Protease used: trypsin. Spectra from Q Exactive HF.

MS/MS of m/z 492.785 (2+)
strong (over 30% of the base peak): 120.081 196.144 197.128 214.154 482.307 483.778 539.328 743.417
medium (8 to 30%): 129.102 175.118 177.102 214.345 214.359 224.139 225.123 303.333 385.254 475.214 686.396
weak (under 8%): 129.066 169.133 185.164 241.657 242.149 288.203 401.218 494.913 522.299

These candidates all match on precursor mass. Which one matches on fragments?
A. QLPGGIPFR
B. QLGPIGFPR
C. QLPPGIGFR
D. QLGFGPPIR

Result: D, QLGFGPPIR.

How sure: 0.99
Annotation:
| m/z | ion |
|---|---|
| 175.118 | y1 |
| 288.203 | y2 |
| 385.254 | y3 |
| 482.307 | y4 |
| 241.657 | y4^2 |
| 539.328 | y5 |
| 686.396 | y6 |
| 743.417 | y7 |
| 242.149 | b2 |
| 522.299 | y5-17 |
| 224.139 | b2-18 |
| 225.123 | b2-17 |
| 214.154 | a2 |
| 483.778 | p-18^2 |
| 120.081 | imm. F |